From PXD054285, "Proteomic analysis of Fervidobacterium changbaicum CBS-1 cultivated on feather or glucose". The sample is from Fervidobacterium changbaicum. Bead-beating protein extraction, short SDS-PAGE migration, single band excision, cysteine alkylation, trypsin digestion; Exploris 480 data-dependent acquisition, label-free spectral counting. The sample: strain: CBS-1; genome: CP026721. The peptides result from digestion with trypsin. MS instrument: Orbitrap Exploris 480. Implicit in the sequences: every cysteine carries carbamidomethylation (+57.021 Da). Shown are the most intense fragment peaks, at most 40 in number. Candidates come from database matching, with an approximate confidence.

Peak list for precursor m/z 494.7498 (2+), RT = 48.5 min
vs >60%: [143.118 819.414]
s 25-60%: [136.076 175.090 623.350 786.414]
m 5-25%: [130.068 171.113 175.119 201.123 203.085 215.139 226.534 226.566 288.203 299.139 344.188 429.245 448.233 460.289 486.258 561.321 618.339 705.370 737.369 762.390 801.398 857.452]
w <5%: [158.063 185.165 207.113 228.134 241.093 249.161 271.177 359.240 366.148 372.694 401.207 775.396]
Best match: MAYYTALR
Probability correct: 0.99
Mods: none; Chemical formula: C45H69N11O12S; Precursor error: +0.3 ppm; Share of listed intensity explained: 38%; Species: Fervidobacterium changbaicum; Order not shown by the fragments: none
Marked peaks: 136.076 [Y immonium] | 175.090 [a2] | 175.119 [y1] | 203.085 [b2] | 271.177 [y2-NH3] | 288.203 [y2] | 359.240 [y3] | 366.148 [b3] | 460.289 [y4] | 623.350 [y5] | 786.414 [y6] | 857.452 [y7]